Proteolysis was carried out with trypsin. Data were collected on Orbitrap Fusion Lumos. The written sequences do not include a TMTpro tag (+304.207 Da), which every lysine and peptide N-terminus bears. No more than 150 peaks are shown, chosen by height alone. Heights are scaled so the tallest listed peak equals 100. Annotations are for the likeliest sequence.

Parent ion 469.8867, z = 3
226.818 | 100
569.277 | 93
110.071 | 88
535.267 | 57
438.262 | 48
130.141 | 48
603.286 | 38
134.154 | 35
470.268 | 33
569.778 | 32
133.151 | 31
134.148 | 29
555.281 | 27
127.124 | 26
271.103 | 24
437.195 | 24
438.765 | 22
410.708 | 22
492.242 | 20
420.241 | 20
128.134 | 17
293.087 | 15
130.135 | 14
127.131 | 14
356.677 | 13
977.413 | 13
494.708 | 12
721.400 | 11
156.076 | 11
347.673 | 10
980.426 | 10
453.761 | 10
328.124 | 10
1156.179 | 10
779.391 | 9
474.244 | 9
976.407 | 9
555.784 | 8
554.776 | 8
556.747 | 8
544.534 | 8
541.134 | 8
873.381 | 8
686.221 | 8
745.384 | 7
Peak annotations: 110.071 is immonium H, 127.124 is reporter, 127.131 is reporter, 128.134 is reporter, 130.135 is reporter, 130.141 is reporter, 133.151 is reporter, 134.148 is reporter, 134.154 is reporter, 271.103 is y2, 328.124 is y3, 410.708 is b4^2, 420.241 is b1, 437.195 is y7^2, 474.244 is int. RYPG, 492.242 is b5^2, 494.708 is y8^2, 535.267 is b2, 569.277 is b7^2, 569.778 is b7^2 isotope, 873.381 is y7
Peptide: DDERYPGHD, probability 0.99
Modifications: only the fixed ones
Precursor error: -0.3 ppm
Explained intensity: 59%
Bond coverage: 6 of 8
Measured neutral mass: 1406.638 Da